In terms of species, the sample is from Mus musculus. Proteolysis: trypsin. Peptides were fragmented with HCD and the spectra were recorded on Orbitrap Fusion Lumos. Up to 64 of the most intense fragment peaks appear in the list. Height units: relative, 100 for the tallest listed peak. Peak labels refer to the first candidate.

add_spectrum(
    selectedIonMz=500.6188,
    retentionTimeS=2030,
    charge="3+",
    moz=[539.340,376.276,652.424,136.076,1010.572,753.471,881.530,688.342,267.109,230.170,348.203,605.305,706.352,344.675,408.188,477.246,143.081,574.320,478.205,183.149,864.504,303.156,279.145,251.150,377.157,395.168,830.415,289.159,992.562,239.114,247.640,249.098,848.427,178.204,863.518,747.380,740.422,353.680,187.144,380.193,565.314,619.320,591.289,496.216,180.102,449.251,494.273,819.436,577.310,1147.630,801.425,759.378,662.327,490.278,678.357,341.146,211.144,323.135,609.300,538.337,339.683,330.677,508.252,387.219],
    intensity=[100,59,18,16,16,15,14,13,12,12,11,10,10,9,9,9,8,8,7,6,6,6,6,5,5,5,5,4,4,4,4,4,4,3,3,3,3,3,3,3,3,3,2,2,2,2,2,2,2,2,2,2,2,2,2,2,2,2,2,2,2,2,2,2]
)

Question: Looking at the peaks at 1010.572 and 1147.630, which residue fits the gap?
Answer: The distance between the peaks is 137.058, which fits the residue mass of histidine (H), 137.059.

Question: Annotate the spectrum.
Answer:
376.276  y1
539.340  y2
652.424  y3
753.471  y4
881.530  y5
1010.572  y6
1147.630  y7
574.320  y7++
143.081  b2
490.278  b5
619.320  b6
747.380  b7
848.427  b8
863.518  y5-H2O
864.504  y5-NH3
992.562  y6-H2O
565.314  y7-H2O++
830.415  b8-H2O
183.149  int(PI-CO)
211.144  int(PI)
239.114  int(HE-CO)
249.098  int(HE-H2O)
251.150  int(IH)
267.109  int(HE)
348.203  int(PIH)
377.157  int(HEQ-H2O)
380.193  int(IHE)
395.168  int(HEQ)
477.246  int(PIHE)
496.216  int(HEQT)
508.252  int(IHEQ)
605.305  int(PIHEQ)
706.352  int(PIHEQT)
136.076  imm(Y)
230.170  tag ion

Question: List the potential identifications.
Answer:
1. AAPIHEQTLYK(+229.16), 99%

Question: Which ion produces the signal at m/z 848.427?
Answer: The peak at m/z 848.427 is the ion b8, which here means the first 8 residues (AAPIHEQT), charge 1+.

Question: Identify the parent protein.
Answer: Large ribosomal subunit protein mL37 (Mrpl37, Q921S7), residues 90 to 100.

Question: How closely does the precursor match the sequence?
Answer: Theoretical m/z 500.6188; mass error -0.1 ppm.

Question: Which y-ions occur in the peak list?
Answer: y1, y2, y3, y4, y5, y6 and y7.